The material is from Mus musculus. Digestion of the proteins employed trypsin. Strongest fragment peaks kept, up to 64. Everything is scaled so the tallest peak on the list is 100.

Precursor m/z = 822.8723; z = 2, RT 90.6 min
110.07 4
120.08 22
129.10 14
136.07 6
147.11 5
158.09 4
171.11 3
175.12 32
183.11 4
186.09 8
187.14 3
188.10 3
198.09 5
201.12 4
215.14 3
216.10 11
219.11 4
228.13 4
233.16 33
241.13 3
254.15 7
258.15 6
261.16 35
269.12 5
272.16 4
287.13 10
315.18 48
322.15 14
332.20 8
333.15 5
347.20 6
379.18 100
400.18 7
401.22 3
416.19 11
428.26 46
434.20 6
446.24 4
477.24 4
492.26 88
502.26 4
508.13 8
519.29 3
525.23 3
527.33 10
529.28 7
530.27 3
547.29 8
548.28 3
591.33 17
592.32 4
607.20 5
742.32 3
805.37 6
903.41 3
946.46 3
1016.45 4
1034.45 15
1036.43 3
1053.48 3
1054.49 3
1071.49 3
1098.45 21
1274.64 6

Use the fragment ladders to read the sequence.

The precursor at m/z 822.8723, charge 2+, has a neutral mass of 1643.730 Da.

The y-ion series, read from the C-terminus, with a start of 19.018 (water plus a proton):
y1 175.12: +156.10 = R
y2 322.15: +147.03 = M(+15.99)
y3 379.18: +57.03 = G
y4 492.26: +113.08 = L/I
y5 591.33: +99.07 = V
y6 742.32: +150.99 = C(+47.98)
y? 1098.45: +356.13 = residues left unassigned
Mass difference, last y ion to MH+: 546.29 = residues left unassigned

b series (read from the N-terminus; start 1.007, a proton):
b2 261.16: +260.15 = a gap that could be F + L/I
b3 332.20: +71.04 = A
b4 446.24: +114.04 = N
b5 547.29: +101.05 = T
b? 903.41: +356.12 = residues left unassigned

The steps fix [260.15 Da]ANT[356.12 Da]C[+47.9847]VLGM[+15.9949]R, where a mass stands for residues that they leave open. Read L as L or I.

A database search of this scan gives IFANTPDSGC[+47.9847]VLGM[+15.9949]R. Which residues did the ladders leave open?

IF weighs 260.152, for the gap of 260.15.
PDSG weighs 356.133, for the gap of 356.12.
Its calculated mass is 1643.728 Da, and the precursor gives 1643.730.

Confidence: 90%
Fragment matches:
ion	m/z
y3	379.18
y4	492.26
y3-CH4SO	315.18
y4-CH4SO	428.26
b2	261.16
a2	233.16
y1	175.12
immonium F	120.08
y10	1098.45
y5	591.33
y10-CH4SO	1034.45
y2	322.15
int. NT	216.10
y5-CH4SO	527.33
int. ANT	287.13
b3	332.20
b5	547.29
int. PDSGC[+47.9847]	508.13
int. AN	186.09
b5-H2O	529.28
int. FANT	434.20
int. FAN	333.15
int. PDSGC[+47.9847]V	607.20
int. ANT-H2O	269.12
int. NT-H2O	198.09
b4	446.24
int. FA	219.11
y1-NH3	158.09
a5	519.29
y6	742.32
b9	903.41
int. NT-CO	188.10
int. LG	171.11